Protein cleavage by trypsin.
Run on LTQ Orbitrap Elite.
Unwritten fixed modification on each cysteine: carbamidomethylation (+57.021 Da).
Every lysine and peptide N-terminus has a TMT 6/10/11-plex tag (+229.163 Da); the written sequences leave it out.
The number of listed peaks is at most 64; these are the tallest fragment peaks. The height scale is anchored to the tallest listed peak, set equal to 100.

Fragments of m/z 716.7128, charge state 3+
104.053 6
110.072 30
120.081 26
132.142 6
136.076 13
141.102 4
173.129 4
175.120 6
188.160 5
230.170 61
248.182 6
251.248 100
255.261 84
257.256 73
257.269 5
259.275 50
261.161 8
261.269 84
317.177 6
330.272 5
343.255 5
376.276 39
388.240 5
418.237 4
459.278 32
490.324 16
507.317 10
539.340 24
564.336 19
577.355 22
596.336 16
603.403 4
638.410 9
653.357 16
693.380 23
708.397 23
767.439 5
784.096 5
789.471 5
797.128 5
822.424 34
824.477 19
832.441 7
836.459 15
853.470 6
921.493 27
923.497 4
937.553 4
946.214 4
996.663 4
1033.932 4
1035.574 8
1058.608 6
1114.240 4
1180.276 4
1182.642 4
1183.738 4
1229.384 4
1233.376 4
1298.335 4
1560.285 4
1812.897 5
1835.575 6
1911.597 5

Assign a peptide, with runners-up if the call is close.
FISMQM(ox)GGNLGEVYK (0.98)

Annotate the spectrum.
mz,ion
104.053,imm M
120.081,imm F
136.076,imm Y
230.170,tag ion
376.276,y1+
490.324,b2+
539.340,y2+
577.355,b3+
638.410,y3+
708.397,b4+
824.477,y5+
836.459,b5+
937.553,y6+

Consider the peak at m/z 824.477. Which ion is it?
At m/z 824.477 the ion is y5+, which denotes the last 5 residues (GEVYK), charge 1+.